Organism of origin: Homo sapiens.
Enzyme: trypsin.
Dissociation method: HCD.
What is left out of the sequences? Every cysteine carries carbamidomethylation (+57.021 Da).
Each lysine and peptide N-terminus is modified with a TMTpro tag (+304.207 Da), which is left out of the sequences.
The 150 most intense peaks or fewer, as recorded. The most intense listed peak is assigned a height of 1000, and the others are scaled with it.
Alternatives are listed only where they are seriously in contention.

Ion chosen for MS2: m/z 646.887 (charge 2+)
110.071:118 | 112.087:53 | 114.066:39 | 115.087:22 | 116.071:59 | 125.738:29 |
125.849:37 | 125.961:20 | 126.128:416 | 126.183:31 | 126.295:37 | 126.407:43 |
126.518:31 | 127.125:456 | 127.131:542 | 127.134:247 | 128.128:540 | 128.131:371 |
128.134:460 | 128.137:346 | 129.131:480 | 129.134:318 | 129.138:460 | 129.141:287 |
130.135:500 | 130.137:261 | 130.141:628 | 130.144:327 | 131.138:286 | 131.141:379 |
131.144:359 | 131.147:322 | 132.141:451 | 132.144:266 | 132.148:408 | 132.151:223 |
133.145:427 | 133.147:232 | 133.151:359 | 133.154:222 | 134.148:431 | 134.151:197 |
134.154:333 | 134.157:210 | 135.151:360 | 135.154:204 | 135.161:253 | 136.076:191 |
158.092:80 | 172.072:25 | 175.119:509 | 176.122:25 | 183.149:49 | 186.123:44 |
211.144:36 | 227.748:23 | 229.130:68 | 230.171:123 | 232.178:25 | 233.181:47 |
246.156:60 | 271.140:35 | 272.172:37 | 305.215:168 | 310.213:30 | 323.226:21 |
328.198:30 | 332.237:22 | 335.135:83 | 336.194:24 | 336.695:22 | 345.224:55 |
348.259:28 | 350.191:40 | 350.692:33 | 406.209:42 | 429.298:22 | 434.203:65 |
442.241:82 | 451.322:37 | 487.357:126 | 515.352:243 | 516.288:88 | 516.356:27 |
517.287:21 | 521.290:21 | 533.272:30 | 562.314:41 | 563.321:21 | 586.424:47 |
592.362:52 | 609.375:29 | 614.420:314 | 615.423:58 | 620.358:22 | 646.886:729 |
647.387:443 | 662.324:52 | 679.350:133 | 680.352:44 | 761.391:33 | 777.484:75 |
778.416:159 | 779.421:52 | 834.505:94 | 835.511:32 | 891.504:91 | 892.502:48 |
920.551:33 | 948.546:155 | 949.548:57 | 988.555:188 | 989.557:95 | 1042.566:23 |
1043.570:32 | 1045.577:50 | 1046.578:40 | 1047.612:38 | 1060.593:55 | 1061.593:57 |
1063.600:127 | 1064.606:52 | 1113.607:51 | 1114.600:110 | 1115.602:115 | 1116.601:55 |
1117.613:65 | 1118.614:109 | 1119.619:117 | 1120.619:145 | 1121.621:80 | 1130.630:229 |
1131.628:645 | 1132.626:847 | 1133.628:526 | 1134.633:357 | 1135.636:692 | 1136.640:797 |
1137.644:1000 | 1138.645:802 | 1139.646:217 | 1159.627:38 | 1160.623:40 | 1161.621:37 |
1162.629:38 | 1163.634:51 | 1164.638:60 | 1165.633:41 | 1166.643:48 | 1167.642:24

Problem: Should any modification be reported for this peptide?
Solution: No reportable modification.

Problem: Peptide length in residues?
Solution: Length: 9 residues.

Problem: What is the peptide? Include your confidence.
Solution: PIVYGNVAR 99%

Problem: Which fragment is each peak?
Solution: y1 +R = 175.119; y2 +A = 246.156; y3 +V = 345.224; y5 +GN = 516.288; y6 +Y = 679.350; y7 +V = 778.416; y8 +I = 891.504; b2 +PI = 515.352; b3 +V = 614.420; b4 +Y = 777.484; b5 +G = 834.505; b6 +N = 948.546; b7 +V = 1047.612; y1-NH3 = 158.092; y2-NH3 = 229.130; y3-NH3 = 328.198; y4-NH3 = 442.241; y6-NH3 = 662.324; y7-NH3 = 761.391; a2 = 487.357; a3 = 586.424; a6 = 920.551; p++ = 646.886; GNV internal = 271.140; YGN internal = 335.135; VYGN internal = 434.203; immonium R-NH3 = 112.087; immonium Y = 136.076; cleaved tag = 305.215; reporter ion = 126.128; reporter ion = 127.125; reporter ion = 127.131; reporter ion = 127.134; reporter ion = 128.128; reporter ion = 128.131; reporter ion = 128.134; reporter ion = 128.137; reporter ion = 129.131; reporter ion = 129.134; reporter ion = 129.138; reporter ion = 129.141; reporter ion = 130.135; reporter ion = 130.137; reporter ion = 130.141; reporter ion = 130.144; reporter ion = 131.138; reporter ion = 131.141; reporter ion = 131.144; reporter ion = 131.147; reporter ion = 132.141; reporter ion = 132.144; reporter ion = 132.148; reporter ion = 132.151; reporter ion = 133.145; reporter ion = 133.147; reporter ion = 133.151; reporter ion = 133.154; reporter ion = 134.148; reporter ion = 134.151; reporter ion = 134.154; reporter ion = 134.157; reporter ion = 135.151; reporter ion = 135.154; reporter ion = 135.161; y1 isotope = 176.122; b2 isotope = 516.356; y5 isotope = 517.287; b3 isotope = 615.423; p++ isotope = 647.387; y6 isotope = 680.352; y7 isotope = 779.421; b5 isotope = 835.511; y8 isotope = 892.502; b6 isotope = 949.548

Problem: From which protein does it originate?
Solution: YEATS domain-containing protein 4 (YEATS4, O95619), residues 24 to 32.

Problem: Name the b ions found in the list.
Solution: b2, b3, b4, b5, b6 and b7.